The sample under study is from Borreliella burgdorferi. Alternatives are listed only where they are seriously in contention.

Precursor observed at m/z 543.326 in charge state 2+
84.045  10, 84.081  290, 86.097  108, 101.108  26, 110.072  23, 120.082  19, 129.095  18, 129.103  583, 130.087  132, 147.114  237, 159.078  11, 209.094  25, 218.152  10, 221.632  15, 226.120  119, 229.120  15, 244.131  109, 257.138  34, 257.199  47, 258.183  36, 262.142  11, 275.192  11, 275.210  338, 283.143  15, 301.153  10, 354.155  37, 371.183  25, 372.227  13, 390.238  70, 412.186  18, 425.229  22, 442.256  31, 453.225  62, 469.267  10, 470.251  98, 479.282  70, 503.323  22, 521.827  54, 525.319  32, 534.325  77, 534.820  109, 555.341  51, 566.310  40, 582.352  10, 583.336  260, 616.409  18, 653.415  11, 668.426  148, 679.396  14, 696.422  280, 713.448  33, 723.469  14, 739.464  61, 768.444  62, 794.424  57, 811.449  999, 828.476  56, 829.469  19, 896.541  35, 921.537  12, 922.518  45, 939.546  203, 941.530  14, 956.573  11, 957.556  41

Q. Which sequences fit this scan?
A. [Acetyl]-AKLDIIN[Deamidated]KK [fairly high, 90%]

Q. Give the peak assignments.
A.
84.081: imm K-NH3
86.097: imm L/I
101.108: imm K
129.103: y(1)-H2O
130.087: y(1)-NH3
147.114: y(1)
229.120: internal-LD
244.131: internal-N[Deamidated]K
257.199: y(2)-H2O
258.183: y(2)-NH3
275.210: y(2)
372.227: y(3)-H2O
390.238: y(3)
453.225: b(4)-NH3
470.251: b(4)
503.323: y(4)
534.325: precursor-H2O(2+)
534.820: precursor-NH3(2+)
566.310: b(5)-NH3
583.336: b(5)
616.409: y(5)
668.426: a(6)
679.396: b(6)-NH3
696.422: b(6)
794.424: b(7)-NH3
811.449: b(7)
921.537: b(8)-H2O
922.518: b(8)-NH3
939.546: b(8)

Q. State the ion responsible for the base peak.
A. That peak, m/z 811.449, is b(7): the first 7 residues (AKLDIIN), charge 1+.

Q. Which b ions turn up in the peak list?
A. b4, b5, b6, b7 and b8.

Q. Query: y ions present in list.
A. y1, y2, y3, y4 and y5.